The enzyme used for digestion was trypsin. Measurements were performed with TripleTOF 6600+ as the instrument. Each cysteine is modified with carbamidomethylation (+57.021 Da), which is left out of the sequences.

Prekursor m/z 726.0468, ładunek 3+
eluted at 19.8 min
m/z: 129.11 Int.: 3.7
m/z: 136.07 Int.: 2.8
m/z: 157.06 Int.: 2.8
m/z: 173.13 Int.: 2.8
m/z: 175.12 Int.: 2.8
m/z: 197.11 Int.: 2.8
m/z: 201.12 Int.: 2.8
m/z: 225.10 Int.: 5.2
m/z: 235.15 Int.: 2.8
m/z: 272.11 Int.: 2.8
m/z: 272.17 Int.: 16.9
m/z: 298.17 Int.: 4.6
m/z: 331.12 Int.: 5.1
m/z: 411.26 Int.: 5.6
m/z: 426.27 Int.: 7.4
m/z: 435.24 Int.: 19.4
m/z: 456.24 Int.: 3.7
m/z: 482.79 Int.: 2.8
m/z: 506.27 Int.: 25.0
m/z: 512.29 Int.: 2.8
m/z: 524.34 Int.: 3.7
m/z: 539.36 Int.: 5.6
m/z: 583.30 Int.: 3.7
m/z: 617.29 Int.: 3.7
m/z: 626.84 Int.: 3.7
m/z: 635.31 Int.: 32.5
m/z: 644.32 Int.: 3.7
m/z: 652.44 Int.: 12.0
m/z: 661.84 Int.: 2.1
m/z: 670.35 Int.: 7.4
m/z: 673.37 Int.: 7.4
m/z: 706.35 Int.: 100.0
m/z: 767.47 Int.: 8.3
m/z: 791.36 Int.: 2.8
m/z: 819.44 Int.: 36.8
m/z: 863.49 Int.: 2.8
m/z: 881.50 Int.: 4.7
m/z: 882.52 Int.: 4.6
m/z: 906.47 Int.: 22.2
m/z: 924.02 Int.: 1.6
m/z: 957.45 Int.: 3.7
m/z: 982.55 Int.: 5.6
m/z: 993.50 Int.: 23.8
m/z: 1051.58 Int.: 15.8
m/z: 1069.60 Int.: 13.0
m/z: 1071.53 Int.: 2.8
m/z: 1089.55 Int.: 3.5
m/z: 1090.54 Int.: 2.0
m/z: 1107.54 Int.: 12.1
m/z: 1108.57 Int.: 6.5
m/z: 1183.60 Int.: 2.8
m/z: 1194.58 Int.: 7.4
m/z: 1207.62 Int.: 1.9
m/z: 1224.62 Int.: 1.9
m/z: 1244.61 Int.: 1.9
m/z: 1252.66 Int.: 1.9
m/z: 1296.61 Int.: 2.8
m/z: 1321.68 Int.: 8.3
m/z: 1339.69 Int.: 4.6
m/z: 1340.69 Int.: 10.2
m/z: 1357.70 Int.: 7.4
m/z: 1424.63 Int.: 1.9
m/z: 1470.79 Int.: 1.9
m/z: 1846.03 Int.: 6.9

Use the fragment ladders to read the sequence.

Neutral mass 2175.119 Da (precursor m/z 726.0468, 3+).

Reading the y ions from the C-terminus, with water plus a proton (19.018) as the start:
y1 175.12: +156.10 = R
y2 272.17: +97.05 = P
y3 435.24: +163.07 = Y
y4 506.27: +71.03 = A
y5 635.31: +129.04 = E
y6 706.35: +71.04 = A
y7 819.44: +113.09 = L/I
y8 906.47: +87.03 = S
y9 993.50: +87.03 = S
y10 1107.54: +114.04 = N
y11 1194.58: +87.04 = S
From the last y ion to the intact peptide (MH+): 981.55 = residues not identified by this step

We read the b series from the N-terminus, starting from a proton (1.007):
b ion 426.27: +425.26 = residues not identified by this step
b ion 539.36: +113.09 = L/I
b ion 652.44: +113.08 = L/I
b ion 767.47: +115.03 = D
b ion 881.50: +114.03 = N
b ion 982.55: +101.05 = T
b ion 1069.60: +87.05 = S
b ion 1357.70: +288.10 = a mass that would fit C(+57.02) + Q
b ion 1470.79: +113.09 = L/I

Partial sequence: {425.26}LLDNTSNSSLAEAYPR. L = Leu or Ile.

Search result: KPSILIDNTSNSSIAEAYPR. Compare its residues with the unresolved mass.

KPSI accounts for the 425.26 gap (calc. 425.264).
Its calculated mass is 2175.117 Da, and the precursor gives 2175.119.

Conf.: confident, 99%
Fragment matches: 706.35 = y6, 819.44 = y7, 635.31 = y5, 506.27 = y4, 993.50 = y9, 906.47 = y8, 435.24 = y3, 272.17 = y2, 1051.58 = b10-H2O, 1069.60 = b10, 1107.54 = y10, 652.44 = b6, 1340.69 = b13-NH3, 767.47 = b7, 1357.70 = b13, 426.27 = b4, 670.35 = b13-H2O^2, 1194.58 = y11, 982.55 = b9, 539.36 = b5, 411.26 = internal PSIL, 331.12 = internal DNT, 881.50 = b8, 298.17 = internal PSI, 1339.69 = b13-H2O, 456.24 = internal LIDN, 524.34 = internal PSILI, 626.84 = b12-H2O^2, 1089.55 = y10-H2O, 136.07 = Imm-Y, 173.13 = internal SI-CO, 175.12 = y1, 201.12 = internal SI, 482.79 = b9-H2O^2, 863.49 = b8-H2O, 1252.66 = b12-H2O, 1470.79 = b14